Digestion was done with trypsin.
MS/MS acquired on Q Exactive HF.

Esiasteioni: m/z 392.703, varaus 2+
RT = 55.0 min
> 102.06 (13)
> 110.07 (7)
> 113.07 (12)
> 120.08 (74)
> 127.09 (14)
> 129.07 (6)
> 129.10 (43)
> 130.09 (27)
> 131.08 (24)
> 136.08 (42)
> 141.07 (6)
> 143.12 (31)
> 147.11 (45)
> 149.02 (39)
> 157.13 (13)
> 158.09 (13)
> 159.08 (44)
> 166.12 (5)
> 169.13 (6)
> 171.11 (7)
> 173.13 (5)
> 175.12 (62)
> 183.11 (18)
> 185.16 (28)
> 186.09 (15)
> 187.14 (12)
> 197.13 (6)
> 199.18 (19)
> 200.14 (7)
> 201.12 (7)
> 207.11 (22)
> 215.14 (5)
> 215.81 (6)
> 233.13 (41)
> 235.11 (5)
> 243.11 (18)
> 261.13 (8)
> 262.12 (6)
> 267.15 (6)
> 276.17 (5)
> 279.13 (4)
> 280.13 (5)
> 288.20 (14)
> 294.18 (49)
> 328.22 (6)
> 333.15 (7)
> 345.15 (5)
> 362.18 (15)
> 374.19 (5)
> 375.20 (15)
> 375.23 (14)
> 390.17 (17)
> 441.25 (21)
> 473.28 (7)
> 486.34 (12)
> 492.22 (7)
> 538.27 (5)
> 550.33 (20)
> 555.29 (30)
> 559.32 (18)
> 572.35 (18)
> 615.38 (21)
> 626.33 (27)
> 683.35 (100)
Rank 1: TGANFFK (0.99)
Formula: C37H53N9O10; Calculated monoisotopic mass: 783.3915 Da; Bonds covered: 6 of 6; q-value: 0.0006
Fragment annotation: imm. F (120.08), y1-H2O (129.10), y1-NH3 (130.09), a2 (131.08), b2-H2O (141.07), y1 (147.11), b2 (159.08), GAN internal (243.11), y2-H2O (276.17), y2 (294.18), ANF internal (333.15), GANF internal (390.17), y3 (441.25), y4-NH3 (538.27), y4 (555.29), y5 (626.33), y6 (683.35)